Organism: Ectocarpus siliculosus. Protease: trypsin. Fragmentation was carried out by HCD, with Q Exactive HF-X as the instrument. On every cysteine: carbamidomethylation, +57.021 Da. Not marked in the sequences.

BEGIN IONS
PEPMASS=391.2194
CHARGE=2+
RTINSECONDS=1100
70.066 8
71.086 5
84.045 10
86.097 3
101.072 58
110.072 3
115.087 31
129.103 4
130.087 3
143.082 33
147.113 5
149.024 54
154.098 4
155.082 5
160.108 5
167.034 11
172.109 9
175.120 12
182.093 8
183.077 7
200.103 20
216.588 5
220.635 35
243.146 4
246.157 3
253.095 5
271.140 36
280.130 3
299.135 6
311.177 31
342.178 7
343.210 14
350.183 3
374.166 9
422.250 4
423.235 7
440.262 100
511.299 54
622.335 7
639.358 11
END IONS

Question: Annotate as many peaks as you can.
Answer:
y1	175.120
y2	246.157
y3	343.210
y4	440.262
y4 2+	220.635
y5	511.299
y6	639.358
b2	143.082
b3	271.140
b4	342.178
y4-H2O	422.250
y4-NH3	423.235
y6-NH3	622.335
a2	115.087
a3	243.146
int AQ-CO	172.109
int AQ	200.103
imm. P	70.066
imm. Q-NH3	84.045
imm. Q	101.072

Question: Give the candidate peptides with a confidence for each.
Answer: AAQAPPAR - 99%

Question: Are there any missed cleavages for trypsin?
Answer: Missed cleavages: none.

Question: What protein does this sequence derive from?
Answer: Light harvesting complex protein (LHCP5, D8LDI3), residues 47 to 54.

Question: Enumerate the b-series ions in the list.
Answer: b2, b3 and b4.